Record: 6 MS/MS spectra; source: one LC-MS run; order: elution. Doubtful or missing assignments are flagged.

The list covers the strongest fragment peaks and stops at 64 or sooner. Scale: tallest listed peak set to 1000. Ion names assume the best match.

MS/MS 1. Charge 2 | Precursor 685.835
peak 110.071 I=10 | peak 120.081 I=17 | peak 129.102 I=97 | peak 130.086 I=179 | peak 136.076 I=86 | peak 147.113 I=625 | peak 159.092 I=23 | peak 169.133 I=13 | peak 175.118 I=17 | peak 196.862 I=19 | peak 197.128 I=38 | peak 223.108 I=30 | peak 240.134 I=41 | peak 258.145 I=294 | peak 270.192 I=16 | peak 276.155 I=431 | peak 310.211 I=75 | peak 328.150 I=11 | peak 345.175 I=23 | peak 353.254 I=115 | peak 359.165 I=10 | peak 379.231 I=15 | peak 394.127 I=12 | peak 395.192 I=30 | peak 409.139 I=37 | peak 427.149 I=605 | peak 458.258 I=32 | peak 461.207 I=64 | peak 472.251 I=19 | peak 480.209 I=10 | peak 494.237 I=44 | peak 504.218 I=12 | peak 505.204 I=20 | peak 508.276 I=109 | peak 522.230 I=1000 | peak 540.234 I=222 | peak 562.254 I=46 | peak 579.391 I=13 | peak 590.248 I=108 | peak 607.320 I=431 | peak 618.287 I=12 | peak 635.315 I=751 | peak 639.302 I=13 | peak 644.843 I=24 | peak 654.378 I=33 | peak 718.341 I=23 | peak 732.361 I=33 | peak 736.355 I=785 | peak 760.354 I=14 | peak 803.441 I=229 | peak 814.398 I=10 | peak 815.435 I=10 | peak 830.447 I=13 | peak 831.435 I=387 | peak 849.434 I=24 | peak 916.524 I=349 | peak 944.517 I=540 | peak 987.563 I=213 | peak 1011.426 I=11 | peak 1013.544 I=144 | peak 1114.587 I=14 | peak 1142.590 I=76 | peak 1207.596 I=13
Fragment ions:
- 522.230: b4+
- 736.355: y6+
- 635.315: b5+
- 147.113: y1+
- 427.149: y3+
- 944.517: b8+
- 276.155: y2+
- 607.320: a5+
- 831.435: b7+
- 916.524: a8+
- 258.145: y2-H2O+
- 803.441: a7+
- 540.234: y4+
- 130.086: y1-NH3+
- 590.248: internal PVIC(+47.98)E
- 129.102: y1-H2O+
- 136.076: Imm-Y
- 310.211: internal IPV
- 461.207: internal PVIC(+47.98)
- 494.237: a4+
- 197.128: internal PV
- 409.139: y3-H2O+
- 732.361: b6+
- 223.108: a2+
- 849.434: y7+
- 718.341: y6-H2O+
- 505.204: b4-NH3+
- 472.251: internal SDRI
- 270.192: internal RI
- 1207.596: y10+
- 169.133: internal PV-CO
- 639.302: y5+
- 618.287: b5-NH3+
- 394.127: internal IC(+47.98)E
- 504.218: b4-H2O+
- 359.165: internal SDR
Potential peptides: {"YSDRIPVIC(+47.98)EK": "85%"}
Calculated mass: 1369.6548 Da; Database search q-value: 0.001; Stretches of unproven order: S2-R4

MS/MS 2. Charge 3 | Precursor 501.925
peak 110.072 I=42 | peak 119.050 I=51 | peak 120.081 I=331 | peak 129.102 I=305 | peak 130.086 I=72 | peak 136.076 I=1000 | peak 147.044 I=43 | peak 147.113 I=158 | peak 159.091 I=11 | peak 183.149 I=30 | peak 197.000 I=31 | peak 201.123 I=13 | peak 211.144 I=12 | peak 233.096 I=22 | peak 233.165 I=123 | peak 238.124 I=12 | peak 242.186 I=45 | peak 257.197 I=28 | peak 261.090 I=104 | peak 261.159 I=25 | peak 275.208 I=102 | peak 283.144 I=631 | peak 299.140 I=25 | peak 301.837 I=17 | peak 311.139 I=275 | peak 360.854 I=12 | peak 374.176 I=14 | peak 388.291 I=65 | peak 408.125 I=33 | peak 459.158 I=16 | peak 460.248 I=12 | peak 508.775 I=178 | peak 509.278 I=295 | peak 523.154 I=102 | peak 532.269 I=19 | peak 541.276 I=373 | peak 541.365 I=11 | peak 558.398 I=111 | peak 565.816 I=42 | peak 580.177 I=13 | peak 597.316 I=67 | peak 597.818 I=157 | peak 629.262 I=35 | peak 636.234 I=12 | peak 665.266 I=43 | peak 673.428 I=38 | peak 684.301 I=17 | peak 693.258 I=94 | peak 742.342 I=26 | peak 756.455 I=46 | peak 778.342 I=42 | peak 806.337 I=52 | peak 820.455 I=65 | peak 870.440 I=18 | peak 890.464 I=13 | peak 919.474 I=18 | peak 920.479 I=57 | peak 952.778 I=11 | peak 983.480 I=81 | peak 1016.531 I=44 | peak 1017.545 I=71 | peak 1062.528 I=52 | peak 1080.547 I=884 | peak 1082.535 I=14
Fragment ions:
- 136.076: Imm-Y
- 1080.547: y9+
- 283.144: a2+
- 120.081: Imm-F
- 129.102: y1-H2O+
- 311.139: b2+
- 147.113: y1+
- 233.165: internal FL-CO
- 558.398: y5+
- 261.090: internal PM(+31.99)
- 523.154: internal PM(+31.99)M(+15.99)D
- 275.208: y2+
- 693.258: internal PM(+31.99)M(+15.99)DGI
- 983.480: y8+
- 130.086: y1-NH3+
- 597.316: y10++
- 388.291: y3+
- 820.455: y7+
- 1062.528: y9-H2O+
- 756.455: y7-CH4SO+
- 242.186: internal LK
- 673.428: y6+
- 408.125: internal PM(+31.99)M(+15.99)
- 183.149: internal LP-CO
- 257.197: y2-H2O+
- 261.159: internal FL
- 233.096: internal PM(+31.99)-CO
- 532.269: y9-NH3++
- 684.301: b5+
- 374.176: internal LPM(+31.99)
- 580.177: internal PM(+31.99)M(+15.99)DG
- 360.854: y9+++
- 211.144: internal LP
- 541.365: y5-NH3+
Potential peptides: {"YFLPM(+31.99)M(+15.99)DGILKK": "90%"}
Calculated mass: 1502.7513 Da; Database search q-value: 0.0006; Stretches of unproven order: Y1-F2, G8-I9

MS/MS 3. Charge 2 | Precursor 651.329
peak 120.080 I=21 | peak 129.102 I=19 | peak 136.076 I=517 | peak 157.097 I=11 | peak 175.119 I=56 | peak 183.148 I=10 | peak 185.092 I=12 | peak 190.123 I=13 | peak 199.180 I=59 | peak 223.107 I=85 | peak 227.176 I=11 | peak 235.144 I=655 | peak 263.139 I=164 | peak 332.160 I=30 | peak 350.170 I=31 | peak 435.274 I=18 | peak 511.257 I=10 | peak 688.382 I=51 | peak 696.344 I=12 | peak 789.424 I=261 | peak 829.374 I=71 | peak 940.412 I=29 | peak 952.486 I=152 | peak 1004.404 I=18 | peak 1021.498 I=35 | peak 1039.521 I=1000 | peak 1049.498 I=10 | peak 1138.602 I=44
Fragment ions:
- 1039.521: y9+
- 235.144: a2+
- 136.076: Imm-Y
- 789.424: y7+
- 263.139: b2+
- 952.486: y8+
- 175.119: y1+
- 688.382: y6+
- 1138.602: y10+
- 1021.498: y9-H2O+
- 350.170: b3+
- 332.160: b3-H2O+
- 120.080: Imm-F
- 129.102: internal GV-CO
- 435.274: y3+
- 157.097: internal GV
- 511.257: y9-H2O++
Potential peptides: {"YVSYTN(-17.03)GVFLR": "70%"}

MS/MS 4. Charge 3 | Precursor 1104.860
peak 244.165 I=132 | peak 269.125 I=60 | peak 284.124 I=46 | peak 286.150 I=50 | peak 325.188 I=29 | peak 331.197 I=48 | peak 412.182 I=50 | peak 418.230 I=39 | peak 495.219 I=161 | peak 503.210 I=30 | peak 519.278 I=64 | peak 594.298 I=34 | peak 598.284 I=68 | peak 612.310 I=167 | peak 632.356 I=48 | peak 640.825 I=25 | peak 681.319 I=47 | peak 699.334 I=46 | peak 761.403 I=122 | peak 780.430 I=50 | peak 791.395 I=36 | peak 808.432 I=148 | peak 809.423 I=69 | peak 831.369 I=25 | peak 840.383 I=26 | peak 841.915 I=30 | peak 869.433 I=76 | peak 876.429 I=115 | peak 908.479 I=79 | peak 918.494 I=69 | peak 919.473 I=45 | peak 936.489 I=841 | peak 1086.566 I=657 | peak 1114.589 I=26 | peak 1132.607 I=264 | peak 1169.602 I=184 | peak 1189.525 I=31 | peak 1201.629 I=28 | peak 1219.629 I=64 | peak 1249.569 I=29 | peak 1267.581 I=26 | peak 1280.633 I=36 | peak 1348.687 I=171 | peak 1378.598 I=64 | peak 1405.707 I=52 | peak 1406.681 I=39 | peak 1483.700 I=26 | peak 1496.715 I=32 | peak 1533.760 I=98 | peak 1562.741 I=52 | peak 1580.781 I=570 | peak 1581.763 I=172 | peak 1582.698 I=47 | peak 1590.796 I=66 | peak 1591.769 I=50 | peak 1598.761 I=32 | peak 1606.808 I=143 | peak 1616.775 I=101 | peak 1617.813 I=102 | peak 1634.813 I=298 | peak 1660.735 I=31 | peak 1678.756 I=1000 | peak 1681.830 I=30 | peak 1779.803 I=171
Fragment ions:
- 1678.756: y15+
- 936.489: b8+
- 1086.566: y10+
- 1580.781: y15-H3PO4+
- 1634.813: b15+
- 1132.607: b10+
- 1169.602: y11-H3PO4+
- 1348.687: b12+
- 1779.803: y16+
- 612.310: b5+
- 808.432: b7+
- 1606.808: a15+
- 244.165: y2+
- 761.403: y7+
- 876.429: y8+
- 1533.760: b14+
- 598.284: internal PVSEGQ
- 519.278: y5+
- 269.125: b2-NH3+
- 1405.707: b13+
- 286.150: b2+
- 412.182: internal PGEQ
- 331.197: y3+
- 632.356: y6+
- 284.124: internal PGE
- 418.230: y4+
- 594.298: b5-H2O+
- 1660.735: y15-H2O+
- 1681.830: y16-H3PO4+
- 325.188: internal PVQ
- 1249.569: y11-H2O+
- 1201.629: b11-H2O+
- 1267.581: y11+
- 1114.589: b10-H2O+
- 831.369: y15-NH3++
Potential peptides: {"ERPQTPVQPVSEGQTPGEQT(+79.97)PIDELTSSPK": "99%"}
Calculated mass: 3311.5559 Da; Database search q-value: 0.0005; Stretches of unproven order: E1-R2, P3-T5, P6-V7, P9-V10, S11-E12, P16-Q19, P21-I22, P29-K30

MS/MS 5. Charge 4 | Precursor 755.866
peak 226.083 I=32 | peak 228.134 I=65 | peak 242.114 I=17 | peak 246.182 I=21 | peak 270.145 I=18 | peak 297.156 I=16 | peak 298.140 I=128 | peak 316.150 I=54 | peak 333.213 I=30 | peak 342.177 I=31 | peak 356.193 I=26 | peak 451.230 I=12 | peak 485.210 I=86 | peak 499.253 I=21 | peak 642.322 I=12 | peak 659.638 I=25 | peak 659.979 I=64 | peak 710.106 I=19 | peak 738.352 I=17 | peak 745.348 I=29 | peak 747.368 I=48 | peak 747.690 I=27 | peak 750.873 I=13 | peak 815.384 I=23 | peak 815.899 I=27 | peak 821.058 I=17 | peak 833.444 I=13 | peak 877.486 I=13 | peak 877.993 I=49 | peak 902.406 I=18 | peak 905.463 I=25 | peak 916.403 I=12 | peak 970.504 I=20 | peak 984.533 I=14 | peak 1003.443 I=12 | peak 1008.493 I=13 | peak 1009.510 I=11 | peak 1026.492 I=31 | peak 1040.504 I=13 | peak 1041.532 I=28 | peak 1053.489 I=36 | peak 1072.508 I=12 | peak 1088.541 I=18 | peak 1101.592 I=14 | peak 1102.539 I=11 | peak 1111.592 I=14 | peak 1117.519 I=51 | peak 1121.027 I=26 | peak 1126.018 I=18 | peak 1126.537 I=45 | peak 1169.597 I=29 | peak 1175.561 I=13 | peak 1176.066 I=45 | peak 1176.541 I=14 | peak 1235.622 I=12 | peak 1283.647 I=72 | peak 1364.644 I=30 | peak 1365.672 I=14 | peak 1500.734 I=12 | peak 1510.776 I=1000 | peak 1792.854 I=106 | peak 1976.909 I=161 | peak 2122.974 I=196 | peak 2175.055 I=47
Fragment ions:
- 2122.974: y18+
- 1976.909: y16-H2O+
- 298.140: b3-H2O+
- 1792.854: y15+
- 316.150: b3+
- 1117.519: y19-NH3++
- 1053.489: y18-NH3++
- 342.177: internal NQV
- 333.213: y3+
- 1041.532: y9+
- 356.193: internal INQ
- 815.384: y14++
- 246.182: y2+
- 970.504: y8+
- 1126.018: y19++
- 833.444: y7+
- 1008.493: b10-H2O+
- 750.873: y13++
- 1175.561: y20++
- 1500.734: y13+
- 1009.510: b10-NH3+
Potential peptides: {"DSLINQVQGAW(+15.99)YESEDKAHNSWLSVK": "40%"}

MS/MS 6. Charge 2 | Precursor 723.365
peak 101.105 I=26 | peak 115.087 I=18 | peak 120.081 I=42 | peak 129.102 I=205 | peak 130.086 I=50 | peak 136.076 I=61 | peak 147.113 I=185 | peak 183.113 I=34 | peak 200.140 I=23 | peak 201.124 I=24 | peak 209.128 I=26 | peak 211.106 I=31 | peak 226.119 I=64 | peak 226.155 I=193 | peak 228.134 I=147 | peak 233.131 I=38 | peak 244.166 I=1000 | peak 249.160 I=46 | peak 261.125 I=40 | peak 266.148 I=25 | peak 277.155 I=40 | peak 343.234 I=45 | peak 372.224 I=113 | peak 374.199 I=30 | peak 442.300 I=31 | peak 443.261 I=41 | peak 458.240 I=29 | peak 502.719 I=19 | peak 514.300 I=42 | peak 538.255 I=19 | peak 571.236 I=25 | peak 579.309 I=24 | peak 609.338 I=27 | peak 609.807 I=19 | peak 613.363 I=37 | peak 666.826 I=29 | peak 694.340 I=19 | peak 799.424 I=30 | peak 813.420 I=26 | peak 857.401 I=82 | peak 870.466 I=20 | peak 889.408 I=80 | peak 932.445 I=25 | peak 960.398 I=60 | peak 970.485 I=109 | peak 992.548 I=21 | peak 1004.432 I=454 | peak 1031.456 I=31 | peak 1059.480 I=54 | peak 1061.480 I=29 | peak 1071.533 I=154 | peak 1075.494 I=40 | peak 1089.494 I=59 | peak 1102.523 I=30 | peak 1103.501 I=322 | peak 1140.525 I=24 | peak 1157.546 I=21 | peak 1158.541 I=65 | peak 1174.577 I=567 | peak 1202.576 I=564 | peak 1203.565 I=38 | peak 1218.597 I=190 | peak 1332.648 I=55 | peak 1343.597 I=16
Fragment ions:
- 244.166: y2+
- 1174.577: a10+
- 1202.576: b10+
- 1004.432: b8+
- 1103.501: b9+
- 129.102: y1-H2O+
- 226.155: y2-H2O+
- 1218.597: y10+
- 147.113: y1+
- 1071.533: y9+
- 228.134: b2+
- 970.485: y8+
- 857.401: y7+
- 136.076: Imm-Y
- 1332.648: y11+
- 130.086: y1-NH3+
- 249.160: internal LY-CO
- 343.234: y3+
- 120.081: Imm-F
- 277.155: internal LY
- 442.300: y4+
- 211.106: b2-NH3+
- 458.240: b4-H2O+
- 666.826: y11++
- 579.309: y5+
- 200.140: a2+
- 609.807: y10++
- 694.340: y6+
Potential peptides: {"INFTLYDDVVPK, carrying a sodium ion in place of a proton (+21.982 Da) at an undetermined site": "90%"}

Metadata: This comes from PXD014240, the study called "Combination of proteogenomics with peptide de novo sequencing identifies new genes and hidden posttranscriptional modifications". The material is from Sordaria macrospora. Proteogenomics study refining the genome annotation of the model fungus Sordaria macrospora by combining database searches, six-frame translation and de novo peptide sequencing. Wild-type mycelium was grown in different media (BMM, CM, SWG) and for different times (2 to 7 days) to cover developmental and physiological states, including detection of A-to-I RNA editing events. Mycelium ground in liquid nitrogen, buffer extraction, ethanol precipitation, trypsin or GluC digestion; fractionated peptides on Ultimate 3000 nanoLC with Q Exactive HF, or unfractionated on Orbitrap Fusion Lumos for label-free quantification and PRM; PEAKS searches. The protease used was trypsin.